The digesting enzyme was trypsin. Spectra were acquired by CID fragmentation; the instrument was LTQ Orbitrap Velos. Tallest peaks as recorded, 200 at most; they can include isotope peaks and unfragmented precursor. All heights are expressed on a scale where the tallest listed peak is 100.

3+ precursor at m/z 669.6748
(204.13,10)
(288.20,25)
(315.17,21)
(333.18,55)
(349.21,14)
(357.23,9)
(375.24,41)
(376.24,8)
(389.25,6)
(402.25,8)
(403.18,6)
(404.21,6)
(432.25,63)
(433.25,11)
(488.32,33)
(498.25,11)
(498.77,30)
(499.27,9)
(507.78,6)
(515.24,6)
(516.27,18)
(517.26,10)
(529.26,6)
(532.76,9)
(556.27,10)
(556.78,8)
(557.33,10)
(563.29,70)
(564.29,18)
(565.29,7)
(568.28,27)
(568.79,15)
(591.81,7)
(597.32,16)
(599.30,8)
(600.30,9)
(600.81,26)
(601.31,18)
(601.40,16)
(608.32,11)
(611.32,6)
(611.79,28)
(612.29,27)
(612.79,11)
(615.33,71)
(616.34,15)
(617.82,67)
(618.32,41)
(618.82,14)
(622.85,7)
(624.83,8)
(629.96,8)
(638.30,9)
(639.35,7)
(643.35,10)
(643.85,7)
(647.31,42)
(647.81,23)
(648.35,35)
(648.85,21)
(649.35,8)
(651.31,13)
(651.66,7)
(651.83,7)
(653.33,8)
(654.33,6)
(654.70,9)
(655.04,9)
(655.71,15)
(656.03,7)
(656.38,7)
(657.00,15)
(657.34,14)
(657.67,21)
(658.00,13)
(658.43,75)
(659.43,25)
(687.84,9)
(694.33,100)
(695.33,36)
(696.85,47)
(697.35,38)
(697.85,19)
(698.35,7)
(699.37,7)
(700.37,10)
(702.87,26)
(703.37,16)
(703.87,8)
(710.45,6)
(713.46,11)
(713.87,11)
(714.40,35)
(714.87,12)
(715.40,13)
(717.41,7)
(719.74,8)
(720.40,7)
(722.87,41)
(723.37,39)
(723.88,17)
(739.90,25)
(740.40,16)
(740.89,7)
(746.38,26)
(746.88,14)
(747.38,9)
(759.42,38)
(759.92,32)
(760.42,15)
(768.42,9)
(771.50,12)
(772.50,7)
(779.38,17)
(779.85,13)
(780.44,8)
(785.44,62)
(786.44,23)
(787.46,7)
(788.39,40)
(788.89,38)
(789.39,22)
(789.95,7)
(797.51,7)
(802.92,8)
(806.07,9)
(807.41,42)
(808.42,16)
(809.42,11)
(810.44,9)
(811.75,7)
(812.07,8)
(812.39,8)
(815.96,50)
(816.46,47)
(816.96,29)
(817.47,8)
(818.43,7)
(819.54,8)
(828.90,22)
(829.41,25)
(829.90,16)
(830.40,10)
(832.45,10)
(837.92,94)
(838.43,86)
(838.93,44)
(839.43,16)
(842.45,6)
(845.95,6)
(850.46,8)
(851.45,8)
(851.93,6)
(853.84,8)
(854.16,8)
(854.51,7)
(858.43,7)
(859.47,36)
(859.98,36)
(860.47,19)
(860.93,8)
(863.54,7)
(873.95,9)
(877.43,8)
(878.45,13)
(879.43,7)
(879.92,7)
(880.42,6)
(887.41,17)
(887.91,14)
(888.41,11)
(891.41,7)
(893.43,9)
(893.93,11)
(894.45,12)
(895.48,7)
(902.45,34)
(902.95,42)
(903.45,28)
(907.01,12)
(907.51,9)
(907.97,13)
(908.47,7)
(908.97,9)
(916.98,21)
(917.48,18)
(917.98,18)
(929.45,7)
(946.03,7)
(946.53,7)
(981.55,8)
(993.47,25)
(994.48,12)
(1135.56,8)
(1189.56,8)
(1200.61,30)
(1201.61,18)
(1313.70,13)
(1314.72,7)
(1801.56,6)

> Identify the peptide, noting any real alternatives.
SSLDLVVAGTADAIMMVEGK - firm

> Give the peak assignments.
y6: 694.33
b6: 615.33
y5: 563.29
y4: 432.25
b8: 785.44
y3: 333.18
y14^2: 696.85
y7: 807.41
y13^2: 647.31
y14^2 M+1: 697.35
y6 M+1: 695.33
b7: 714.40
b13: 1200.61
y12^2: 611.79
y12^2 M+1: 612.29
y15^2: 746.38
y9: 993.47
y13^2 M+1: 647.81
b8 M+1: 786.44
y18^2: 916.98
y3-18: 315.17
y14^2 M+2: 697.85
y5 M+1: 564.29
b13 M+1: 1201.61
b5: 516.27
y18^2 M+2: 917.98
y18^2 M+1: 917.48
y7 M+1: 808.42
b6-18: 597.32
b6 M+1: 616.34
y15^2 M+1: 746.88
b7 M+1: 715.40
y18-18^2: 907.97
y8: 878.45
b14: 1313.70
y9 M+1: 994.48
y12^2 M+2: 612.79
b5-18: 498.25
y4 M+1: 433.25
y7 M+2: 809.42
y2: 204.13
b5 M+1: 517.26
y14-18^2: 687.84
y15^2 M+2: 747.38
y13-18^2: 638.30
y18-18^2 M+2: 908.97
y10^2: 532.76
y16^2: 802.92
y18-18^2 M+1: 908.47
y14^2 M+3: 698.35
y5 M+2: 565.29
b4: 403.18
y7^2: 404.21
y17-17^2: 851.93